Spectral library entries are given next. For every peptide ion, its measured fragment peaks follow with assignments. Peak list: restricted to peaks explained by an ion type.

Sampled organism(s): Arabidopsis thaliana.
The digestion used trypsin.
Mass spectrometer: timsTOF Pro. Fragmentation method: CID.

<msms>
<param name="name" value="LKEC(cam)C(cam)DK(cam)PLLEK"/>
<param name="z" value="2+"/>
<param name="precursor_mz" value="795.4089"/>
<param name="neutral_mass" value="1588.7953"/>
<mz>599.387 784.502 806.326 991.446 1219.596 1314.671 1330.628 1348.642 1443.716 1476.742 1589.826</mz>
<intensity>2 2 1 1 1 1 1 4 3 3 100</intensity>
<ann>"y5" "y6" "b6" "b7" "y9" "b10" "y10-H2O" "y10" "b11" "y11" "prec"</ann>
</msms>
Confidence: 90%